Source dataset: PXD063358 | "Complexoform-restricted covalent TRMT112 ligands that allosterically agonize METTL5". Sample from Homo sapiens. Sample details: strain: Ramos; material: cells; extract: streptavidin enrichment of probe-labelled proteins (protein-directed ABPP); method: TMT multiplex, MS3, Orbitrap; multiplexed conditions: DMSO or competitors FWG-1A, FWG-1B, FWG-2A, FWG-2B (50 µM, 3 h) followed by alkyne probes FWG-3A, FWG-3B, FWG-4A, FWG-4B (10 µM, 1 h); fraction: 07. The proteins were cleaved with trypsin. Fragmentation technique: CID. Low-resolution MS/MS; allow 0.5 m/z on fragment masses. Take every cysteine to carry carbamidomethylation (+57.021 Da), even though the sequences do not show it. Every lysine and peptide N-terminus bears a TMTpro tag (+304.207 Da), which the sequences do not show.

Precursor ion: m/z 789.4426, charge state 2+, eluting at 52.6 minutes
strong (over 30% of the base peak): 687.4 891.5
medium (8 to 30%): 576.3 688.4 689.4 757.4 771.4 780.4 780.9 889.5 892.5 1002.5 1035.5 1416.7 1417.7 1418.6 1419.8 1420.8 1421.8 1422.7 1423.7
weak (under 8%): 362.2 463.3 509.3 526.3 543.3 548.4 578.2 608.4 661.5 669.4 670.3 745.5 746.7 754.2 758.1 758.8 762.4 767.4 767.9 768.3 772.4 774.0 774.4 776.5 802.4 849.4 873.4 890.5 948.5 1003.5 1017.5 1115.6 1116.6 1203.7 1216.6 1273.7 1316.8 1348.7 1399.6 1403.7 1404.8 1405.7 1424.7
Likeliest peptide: GTLLSDGSPALSR
Confidence in the match: 99%
Chemical formula: C61[13C]7H117N17[15N]2O23
Monoisotopic mass: 1576.8745 Da
Precursor mass error: -2.5 ppm
Intensity explained: 60%
Bond coverage: 11 of 12
Protein: Rho guanine nucleotide exchange factor 18 (ARHGEF18, Q6ZSZ5)
Position in protein: 331-343
Taxon: Homo sapiens
Assigned peaks: y7 687.4, b6 891.5, p-H2O 2+ 780.4, b4 689.4, y7 M+1 688.4, y9 889.5, b6 M+1 892.5, b8 1035.5, y10 1002.5, b3 576.3, b2 463.3, b5 776.5, y11 1115.6, y12 1216.6, y5 543.3, b12 1403.7, y7-NH3 670.3, y9 M+1 890.5, b8-H2O 1017.5, y8 802.4, y5-NH3 526.3, b6-H2O 873.4, a4 661.5, b1 362.2, b7 948.5, a3 548.4, b12 M+1 1404.8, b11 1316.8, b10 1203.7, y11 M+1 1116.6, y7-H2O 669.4, y10 M+1 1003.5